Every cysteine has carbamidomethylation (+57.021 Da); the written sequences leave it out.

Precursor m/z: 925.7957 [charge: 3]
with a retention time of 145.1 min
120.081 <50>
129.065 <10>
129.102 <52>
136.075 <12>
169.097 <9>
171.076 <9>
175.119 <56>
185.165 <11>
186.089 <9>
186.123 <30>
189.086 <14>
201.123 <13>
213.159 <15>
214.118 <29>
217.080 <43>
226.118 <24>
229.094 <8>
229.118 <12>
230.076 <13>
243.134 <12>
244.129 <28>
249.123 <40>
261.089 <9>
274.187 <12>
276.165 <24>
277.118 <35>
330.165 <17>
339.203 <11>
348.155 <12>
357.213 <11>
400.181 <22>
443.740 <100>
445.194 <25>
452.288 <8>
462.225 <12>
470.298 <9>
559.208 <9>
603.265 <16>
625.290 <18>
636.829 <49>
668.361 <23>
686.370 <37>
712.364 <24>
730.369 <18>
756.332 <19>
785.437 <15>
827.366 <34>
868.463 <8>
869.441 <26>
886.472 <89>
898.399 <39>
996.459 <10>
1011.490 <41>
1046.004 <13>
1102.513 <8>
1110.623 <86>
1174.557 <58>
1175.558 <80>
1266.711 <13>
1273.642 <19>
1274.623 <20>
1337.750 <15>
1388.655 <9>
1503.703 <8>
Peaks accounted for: 175.119 -> y1 | 189.086 -> a2 | 217.080 -> b2 | 330.165 -> b3 | 357.213 -> internal-LDK | 443.740 -> y7 2+ | 445.194 -> b4 | 470.298 -> internal-LDKL | 636.829 -> y11 2+ | 668.361 -> b6-H2O | 686.370 -> b6 | 712.364 -> internal-PEESIR | 785.437 -> b7 | 868.463 -> y7-H2O | 869.441 -> y7-NH3 | 886.472 -> y7
Rank 1: TDLDKLVIEMETN[Deamidated]GTIDPEESIRR
Confidence in the match: 85%
Molecular formula: C116H195N31O45S; Error: +0.3 ppm; Backbone bonds with an ion: 8 of 23; From protein: DNA-directed RNA polymerase subunit alpha (rpoA, B4F1K9); Position in protein: 196-219; Measured neutral mass: 2774.365 Da

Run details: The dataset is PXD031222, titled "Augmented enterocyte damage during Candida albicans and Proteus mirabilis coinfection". Species listed for the study: Candida albicans and Proteus mirabilis HI4320. Pellets were bead-beaten in SDS lysis buffer; supernatants were concentrated on C4 SPE. Proteins were reduced, alkylated, acetone-precipitated and digested with trypsin/LysC. Nano-LC on a 50 cm C18 column, positive ESI, Q Exactive HF data-dependent Top15 HCD, label-free. Conditions of this sample: strain: HI4320; medium: KBM cell culture medium; treatment: none (unconditioned medium); time: 5 h. For digestion, trypsin was used. MS/MS acquired on Q Exactive HF.